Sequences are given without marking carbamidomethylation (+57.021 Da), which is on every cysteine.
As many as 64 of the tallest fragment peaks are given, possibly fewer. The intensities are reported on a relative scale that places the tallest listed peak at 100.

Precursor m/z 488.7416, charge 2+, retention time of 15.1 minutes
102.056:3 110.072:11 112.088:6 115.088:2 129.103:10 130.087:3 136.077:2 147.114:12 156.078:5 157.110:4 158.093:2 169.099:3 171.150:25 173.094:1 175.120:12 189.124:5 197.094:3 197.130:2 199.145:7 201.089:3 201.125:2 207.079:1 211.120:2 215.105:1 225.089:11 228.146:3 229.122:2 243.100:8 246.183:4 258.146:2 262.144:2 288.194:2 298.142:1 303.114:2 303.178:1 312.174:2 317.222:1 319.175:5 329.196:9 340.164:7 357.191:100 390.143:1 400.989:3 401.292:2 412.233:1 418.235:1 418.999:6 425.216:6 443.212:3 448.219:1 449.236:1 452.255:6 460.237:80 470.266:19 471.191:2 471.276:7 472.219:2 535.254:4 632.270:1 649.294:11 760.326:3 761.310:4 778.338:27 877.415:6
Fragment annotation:
Imm-E: 102.056
Imm-R-NH3: 112.088
y1-H2O: 157.110
y1-NH3: 158.093
a2: 171.150
y1: 175.120
b2: 199.145
y3: 319.175
y4: 448.219
y5: 535.254
y6-NH3: 632.270
y6: 649.294
y7-H2O: 760.326
y7-NH3: 761.310
y7: 778.338
y8: 877.415
Best hit: VVENSEGSR 0.99
Mods: none | Theoretical neutral mass: 975.4621 Da | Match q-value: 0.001 | Protein: Heat shock protein 70-5 (101742213, I6XKQ0) | Protein positions: 83-91 | Protein's organism: Bombyx mori | Precursor neutral mass: 975.469 Da

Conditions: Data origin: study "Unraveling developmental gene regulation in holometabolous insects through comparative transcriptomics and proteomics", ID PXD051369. Material from Bombyx mori was analysed. Sample details: material: whole animal; time: egg, freshly laid (white); stage: egg. Proteins were subjected to digestion with trypsin. Peptides were fragmented with HCD and the spectra were recorded on Orbitrap Exploris 480.